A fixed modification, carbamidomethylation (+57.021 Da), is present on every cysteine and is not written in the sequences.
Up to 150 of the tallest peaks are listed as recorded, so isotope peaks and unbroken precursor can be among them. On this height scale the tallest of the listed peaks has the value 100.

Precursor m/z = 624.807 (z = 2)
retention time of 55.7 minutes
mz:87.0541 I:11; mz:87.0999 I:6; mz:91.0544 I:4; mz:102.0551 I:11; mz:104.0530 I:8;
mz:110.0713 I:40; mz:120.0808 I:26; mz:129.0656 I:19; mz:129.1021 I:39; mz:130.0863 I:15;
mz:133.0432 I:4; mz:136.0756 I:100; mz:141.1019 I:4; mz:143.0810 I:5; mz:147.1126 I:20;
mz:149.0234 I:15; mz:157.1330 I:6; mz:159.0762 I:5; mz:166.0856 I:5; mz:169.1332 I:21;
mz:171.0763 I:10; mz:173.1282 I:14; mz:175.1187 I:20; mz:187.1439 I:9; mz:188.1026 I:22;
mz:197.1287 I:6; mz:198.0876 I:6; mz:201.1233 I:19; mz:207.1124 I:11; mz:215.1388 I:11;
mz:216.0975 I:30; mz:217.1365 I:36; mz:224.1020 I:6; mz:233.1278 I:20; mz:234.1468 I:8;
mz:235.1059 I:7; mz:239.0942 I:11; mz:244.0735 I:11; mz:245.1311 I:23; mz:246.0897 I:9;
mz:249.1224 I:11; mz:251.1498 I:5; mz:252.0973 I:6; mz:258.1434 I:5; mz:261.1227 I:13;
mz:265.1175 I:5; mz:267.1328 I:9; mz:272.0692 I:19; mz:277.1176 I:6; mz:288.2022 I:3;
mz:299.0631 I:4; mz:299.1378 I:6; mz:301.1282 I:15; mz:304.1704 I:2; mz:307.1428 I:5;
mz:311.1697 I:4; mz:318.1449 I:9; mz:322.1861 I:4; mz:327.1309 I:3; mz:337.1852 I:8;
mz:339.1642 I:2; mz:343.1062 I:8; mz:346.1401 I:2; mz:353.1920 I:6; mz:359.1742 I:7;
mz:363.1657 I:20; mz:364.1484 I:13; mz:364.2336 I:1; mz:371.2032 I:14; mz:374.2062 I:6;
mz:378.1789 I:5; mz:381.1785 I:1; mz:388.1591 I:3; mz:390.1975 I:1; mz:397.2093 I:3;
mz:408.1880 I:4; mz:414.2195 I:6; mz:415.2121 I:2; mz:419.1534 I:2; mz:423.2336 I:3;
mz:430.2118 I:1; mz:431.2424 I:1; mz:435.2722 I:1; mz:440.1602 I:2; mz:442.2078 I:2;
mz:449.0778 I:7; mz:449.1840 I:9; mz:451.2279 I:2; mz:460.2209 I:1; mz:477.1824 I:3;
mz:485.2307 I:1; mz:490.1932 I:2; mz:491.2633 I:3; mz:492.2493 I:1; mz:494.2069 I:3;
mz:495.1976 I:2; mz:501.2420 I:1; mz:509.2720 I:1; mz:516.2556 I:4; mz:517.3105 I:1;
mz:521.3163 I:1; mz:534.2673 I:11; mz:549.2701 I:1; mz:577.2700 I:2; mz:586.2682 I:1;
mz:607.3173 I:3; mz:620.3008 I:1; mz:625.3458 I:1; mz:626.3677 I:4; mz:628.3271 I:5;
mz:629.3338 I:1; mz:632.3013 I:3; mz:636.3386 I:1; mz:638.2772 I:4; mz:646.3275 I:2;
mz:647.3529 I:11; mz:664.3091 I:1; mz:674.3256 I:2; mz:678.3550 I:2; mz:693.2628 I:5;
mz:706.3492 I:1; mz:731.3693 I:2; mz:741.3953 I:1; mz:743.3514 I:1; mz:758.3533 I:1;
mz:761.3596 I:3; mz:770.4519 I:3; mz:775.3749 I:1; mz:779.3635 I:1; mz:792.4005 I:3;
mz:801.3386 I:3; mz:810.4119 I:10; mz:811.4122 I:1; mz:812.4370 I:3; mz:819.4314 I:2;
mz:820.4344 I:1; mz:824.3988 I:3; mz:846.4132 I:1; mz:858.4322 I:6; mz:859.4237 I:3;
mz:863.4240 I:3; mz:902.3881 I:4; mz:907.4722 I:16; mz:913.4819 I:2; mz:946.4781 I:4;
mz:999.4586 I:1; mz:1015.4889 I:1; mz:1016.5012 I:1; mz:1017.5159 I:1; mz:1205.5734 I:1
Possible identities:
- DGYTALHIACK: 0.99
Chemical formula: C54H85N15O17S
Matched intensity: 25%
Backbone bonds with an ion: 8 of 10
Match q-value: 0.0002
Residues whose order the peaks leave open: D1-Y3
Assigned peaks: 136.0756 imm(Y), 110.0713 imm(H), 129.1021 y1-H2O, 147.1126 y1, 130.0863 y1-NH3, 371.2032 y6(2+), 378.1789 y3, 307.1428 y2, 628.3271 y5, 322.1861 int. ALH, 133.0432 imm(C(cam)), 491.2633 y4, 423.2336 int. TALH, 812.4370 y7, 913.4819 y8, 419.1534 b4-H2O, 490.1932 b5-H2O, 435.2722 int. ALHI, 364.2336 int. LHI, 629.3338 y5 M+1, 758.3533 b7

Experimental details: The analysed material came from Schistosoma mansoni. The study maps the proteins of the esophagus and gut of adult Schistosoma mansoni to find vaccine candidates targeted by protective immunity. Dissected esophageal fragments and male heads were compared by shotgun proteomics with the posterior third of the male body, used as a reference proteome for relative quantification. Sample details: material: male posterior third (back end); time: adult, 45 days after mouse infection; sex: male. The protease used was trypsin.